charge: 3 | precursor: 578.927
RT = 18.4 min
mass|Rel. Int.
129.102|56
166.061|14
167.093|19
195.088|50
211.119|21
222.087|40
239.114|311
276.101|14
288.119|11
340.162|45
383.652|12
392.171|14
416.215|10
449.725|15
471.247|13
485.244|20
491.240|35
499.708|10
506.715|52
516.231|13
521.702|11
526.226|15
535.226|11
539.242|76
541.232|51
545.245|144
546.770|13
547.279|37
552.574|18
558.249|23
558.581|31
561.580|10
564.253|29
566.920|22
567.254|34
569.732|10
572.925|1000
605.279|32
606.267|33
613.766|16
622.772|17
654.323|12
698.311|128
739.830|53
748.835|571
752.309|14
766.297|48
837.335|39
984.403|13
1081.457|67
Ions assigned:
m/z 392.171: y3 +C(cam)GR
m/z 491.240: y4 +V
m/z 606.267: y5 +D
m/z 766.297: y6 +C(cam)
m/z 383.652: y6^2
m/z 837.335: y7 +A
m/z 984.403: y8 +F
m/z 1081.457: y9 +P
m/z 541.232: y9^2
m/z 605.279: y10^2 +K
m/z 698.311: y12^2 +GE
m/z 748.835: y13^2 +T
m/z 545.245: y14^3 +H
m/z 239.114: b2 +TH
m/z 340.162: b3 +T
m/z 526.226: b5 +GE
m/z 654.323: b6 +K
m/z 449.725: b8^2 +PF
m/z 485.244: b9^2 +A
m/z 622.772: b11^2 +C(cam)D
m/z 739.830: y13-H2O^2
m/z 613.766: b11-H2O^2
m/z 211.119: a2
m/z 572.925: precursor-H2O^3
m/z 288.119: TGE internal
m/z 416.215: TGEK internal
Assignment: THTGEKPFAC(cam)DVC(cam)GR
Probability correct: 99%
Mods: carbamidomethylation on C10 and carbamidomethylation on C13 | Molecular formula: C71H111N23O24S2 | Cleavages seen: 11 of 14 | Precursor neutral mass: 1733.759 Da | Order taken from the database: G4-E5, C13-R15

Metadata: Sample details: run type: standard. Fragmentation | HCD. No biological sample was used; the peptides were synthesised.